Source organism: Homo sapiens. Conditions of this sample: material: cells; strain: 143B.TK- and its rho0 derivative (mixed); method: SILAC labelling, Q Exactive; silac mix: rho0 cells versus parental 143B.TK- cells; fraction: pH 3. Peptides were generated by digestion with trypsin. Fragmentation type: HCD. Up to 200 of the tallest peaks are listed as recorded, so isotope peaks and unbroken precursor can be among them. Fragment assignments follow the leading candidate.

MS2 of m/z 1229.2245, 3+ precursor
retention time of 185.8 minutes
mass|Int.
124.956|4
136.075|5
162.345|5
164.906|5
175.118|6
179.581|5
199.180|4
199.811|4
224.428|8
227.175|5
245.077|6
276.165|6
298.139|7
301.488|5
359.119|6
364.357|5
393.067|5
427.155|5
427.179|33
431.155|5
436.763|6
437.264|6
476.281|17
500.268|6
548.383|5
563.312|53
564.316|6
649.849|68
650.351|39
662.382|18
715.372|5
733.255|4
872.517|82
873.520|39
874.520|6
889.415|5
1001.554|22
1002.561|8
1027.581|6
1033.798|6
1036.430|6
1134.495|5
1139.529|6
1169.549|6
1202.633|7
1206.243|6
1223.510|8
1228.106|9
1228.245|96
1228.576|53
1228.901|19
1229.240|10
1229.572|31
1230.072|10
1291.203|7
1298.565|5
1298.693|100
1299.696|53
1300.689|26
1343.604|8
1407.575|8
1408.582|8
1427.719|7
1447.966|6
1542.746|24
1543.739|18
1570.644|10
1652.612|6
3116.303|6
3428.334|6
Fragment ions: y1 +R = 175.118; y2 +T = 276.165; y4 +SI = 476.281; y5 +S = 563.312; y6 +V = 662.382; y8 +PL = 872.517; y8(2+) = 436.763; y9 +E = 1001.554; y12 +PAE = 1298.693; y12(2+) = 649.849; y13 +E = 1427.719; y14 +D = 1542.746; y20(2+) = 1139.529; b2 +LI = 227.175; b9 = 1036.430; b14 = 1407.575; b15 +Y = 1570.644; a2 = 199.180; int(ED) = 245.077; int(EPA) = 298.139; int(DNE) = 359.119; int(EPAE) = 427.179; Y immonium = 136.075; y8(2+)+i = 437.264; y5+i = 564.316; y12(2+)+i = 650.351; y8+i = 873.520; y8+2i = 874.520; y9+i = 1002.561; y12+i = 1299.696; y12+2i = 1300.689; b14+i = 1408.582; y14+i = 1543.739
Possible peptides:
#1 LISDFEDTDGEGGAYTDNELDEPAEEPLVSSITR picked at isotope +1: good
Modified residues: none | Elemental formula: C156H238N38O65 | Calculated monoisotopic mass: 3683.6486 Da | Cleavages seen: 14 of 33 | Protein's organism: Homo sapiens | Precursor neutral mass: 3684.652 Da (M+1 peak) | Order not fixed by the main ion series: S3-D9, G10-A14, T16-L20, P23-E25, P27-L28, S31-I32